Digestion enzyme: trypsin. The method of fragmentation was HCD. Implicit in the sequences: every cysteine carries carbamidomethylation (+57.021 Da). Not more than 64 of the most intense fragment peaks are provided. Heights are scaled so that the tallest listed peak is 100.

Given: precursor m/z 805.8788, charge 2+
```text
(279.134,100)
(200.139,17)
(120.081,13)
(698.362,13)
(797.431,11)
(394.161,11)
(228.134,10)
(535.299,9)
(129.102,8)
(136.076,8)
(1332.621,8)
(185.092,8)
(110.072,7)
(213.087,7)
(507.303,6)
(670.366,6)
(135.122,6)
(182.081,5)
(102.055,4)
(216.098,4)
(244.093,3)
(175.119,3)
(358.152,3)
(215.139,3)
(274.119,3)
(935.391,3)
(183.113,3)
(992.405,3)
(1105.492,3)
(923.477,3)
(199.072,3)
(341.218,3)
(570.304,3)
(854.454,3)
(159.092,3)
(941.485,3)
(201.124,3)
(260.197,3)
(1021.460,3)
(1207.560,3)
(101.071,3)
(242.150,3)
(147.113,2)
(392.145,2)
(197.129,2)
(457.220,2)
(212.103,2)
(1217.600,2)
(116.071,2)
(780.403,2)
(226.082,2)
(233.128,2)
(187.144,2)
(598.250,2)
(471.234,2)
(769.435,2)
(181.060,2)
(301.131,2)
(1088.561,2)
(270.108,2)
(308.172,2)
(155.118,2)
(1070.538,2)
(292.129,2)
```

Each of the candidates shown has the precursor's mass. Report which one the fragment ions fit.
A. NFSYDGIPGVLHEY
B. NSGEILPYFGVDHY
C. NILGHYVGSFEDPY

The answer is C. The b and y ions that match come to 1 for A, 1 for B and 13 for C.

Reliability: secure
Peak identities:
mz,ion
102.055,E immonium
110.072,H immonium
120.081,F immonium
136.076,Y immonium
182.081,y1
185.092,int. DP-CO
200.139,a2
213.087,int. DP
228.134,b2
274.119,int. GSF-H2O
279.134,y2
292.129,int. GSF
301.131,int. HY
308.172,int. LGH
341.218,b3
358.152,int. GHY
392.145,int. FED
394.161,y3
457.220,int. GHYV
471.234,int. LGHY
507.303,a5
535.299,b5
670.366,a6
698.362,b6
769.435,a7
780.403,b7-NH3
797.431,b7
854.454,b8
923.477,b9-H2O
941.485,b9
1070.538,b10-H2O
1088.561,b10
1217.600,b11
1332.621,b12